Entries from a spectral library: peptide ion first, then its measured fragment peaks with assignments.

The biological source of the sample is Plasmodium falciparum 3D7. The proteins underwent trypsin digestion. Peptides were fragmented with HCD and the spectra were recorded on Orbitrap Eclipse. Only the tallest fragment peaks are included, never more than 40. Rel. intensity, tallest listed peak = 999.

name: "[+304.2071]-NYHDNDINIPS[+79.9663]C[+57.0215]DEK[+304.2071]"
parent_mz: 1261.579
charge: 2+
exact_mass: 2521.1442
mz: [952.438, 419.258, 1291.607, 1021.495, 1064.480, 1063.478, 834.408, 1290.604, 582.322, 305.215, 580.364, 451.321, 230.170, 719.381, 181.586, 554.327, 1404.692, 691.386, 388.288, 1176.562, 1274.585, 110.071, 482.163, 948.452, 1273.583, 562.352, 1403.687, 1046.457, 233.180, 391.263, 695.391, 1039.505, 709.291, 855.422, 532.744, 301.130, 1376.695, 1263.613, 1149.570, 736.406]
I: [999, 947, 826, 797, 777, 750, 574, 552, 537, 517, 458, 454, 410, 404, 351, 343, 303, 259, 235, 205, 201, 193, 191, 190, 188, 168, 161, 155, 154, 153, 145, 144, 129, 126, 114, 114, 113, 106, 103, 100]
ann: [null, "b1", "b8 M+1", "y6-H3PO4", "b6 M+1", "b6", "b4", "b8", "b2", "intact tag", "y2", "y1", null, "b3", null, "a2", null, "a3", null, "b7", "b8-NH3 M+1", "imm H", "internal HDND", "b5", "b8-NH3", "y2-H2O", "b9", "b6-NH3", null, "a1", "y3", null, null, "y4", null, "internal YH", null, null, null, null]
Conf.: 99%

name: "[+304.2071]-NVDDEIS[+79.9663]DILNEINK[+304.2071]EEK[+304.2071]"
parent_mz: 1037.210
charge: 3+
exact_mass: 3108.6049
mz: [451.321, 181.582, 748.382, 230.170, 305.215, 419.258, 877.424, 1004.885, 633.354, 1174.557, 588.284, 388.289, 181.589, 709.408, 580.363, 999.215, 136.076, 518.327, 233.180, 587.781, 1428.260, 552.369, 920.049, 991.510, 1255.752, 1418.249, 1426.254, 232.177, 562.352, 490.331, 628.379, 1369.843, 120.081, 990.508, 1612.919, 391.262, 1141.710, 244.093, 322.241, 566.348]
I: [999, 849, 793, 732, 695, 692, 605, 462, 457, 383, 364, 352, 328, 322, 317, 243, 241, 230, 225, 219, 209, 205, 190, 190, 172, 155, 152, 152, 146, 146, 142, 138, 121, 120, 117, 116, 113, 111, 109, 102]
ann: ["y1", null, "b4", null, "intact tag", "b1", "b5", null, "b3", "b8-H3PO4", null, null, null, "y3", "y2", null, null, "b2", null, null, null, null, null, null, "y5", null, null, null, "y2-H2O", "a2", "y5++", null, null, "b6", null, "a1", "y4", "internal NE", null, null]
Conf.: 99%

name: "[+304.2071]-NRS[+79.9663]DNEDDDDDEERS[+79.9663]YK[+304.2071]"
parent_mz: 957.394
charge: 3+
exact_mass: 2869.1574
mz: [892.077, 348.257, 305.215, 1257.540, 181.582, 1250.549, 898.079, 886.403, 759.408, 451.321, 1232.545, 777.418, 1117.519, 230.170, 614.384, 606.813, 1577.628, 1257.042, 1347.574, 533.337, 388.288, 549.300, 181.588, 1266.546, 683.405, 1135.533, 924.736, 575.359, 1248.531, 644.381, 1365.585, 1480.612, 1462.605, 1242.532, 565.364, 886.070, 419.258, 233.180, 1121.460, 1240.026]
I: [999, 757, 662, 620, 553, 539, 517, 510, 487, 476, 403, 393, 386, 381, 369, 330, 327, 326, 304, 304, 301, 301, 298, 286, 282, 273, 252, 242, 235, 219, 218, 210, 208, 198, 198, 192, 188, 186, 181, 180]
ann: [null, null, "intact tag", null, null, null, null, null, "b4-H3PO4", "y1", "b8-H3PO4", null, "b7-H3PO4", null, "y2", "y7-H3PO4++", "b11-H3PO4", null, "b9-H3PO4", null, null, "y6-H3PO4++", null, null, "y3-H3PO4", null, "prec-H3PO4+++", "b2", null, "b3-H3PO4", null, null, "b10-H3PO4", null, null, null, "b1", null, null, null]
Conf.: 99%

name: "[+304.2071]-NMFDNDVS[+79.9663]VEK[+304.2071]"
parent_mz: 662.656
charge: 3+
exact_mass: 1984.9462
mz: [580.364, 550.299, 451.321, 419.258, 1041.465, 120.081, 812.395, 697.368, 748.454, 305.215, 562.354, 522.304, 776.449, 230.170, 141.102, 926.438, 388.289, 181.587, 1209.555, 632.306, 230.077, 521.236, 679.433, 669.373, 169.097, 263.103, 240.171, 847.523, 345.104, 284.124, 136.076, 1024.441, 181.580, 846.430, 110.071, 623.300, 640.818, 328.078, 187.108, 233.180]
I: [999, 846, 740, 602, 481, 440, 404, 357, 265, 203, 199, 154, 153, 152, 140, 139, 136, 127, 123, 112, 109, 106, 106, 102, 91, 79, 74, 72, 70, 67, 65, 58, 58, 58, 56, 56, 56, 51, 51, 49]
ann: ["y2", "b2", "y1", "b1", "b6", "imm F", "b4", "b3", "y4-H3PO4", "intact tag", "y2-H2O", "a2", null, null, null, "b5", null, null, "b8-H3PO4", null, "internal DN", null, "y3", "a3", null, "internal FD", null, "y5-H3PO4", "internal DND", null, null, "b6-NH3", null, "y4", null, null, null, null, null, null]
Conf.: 99%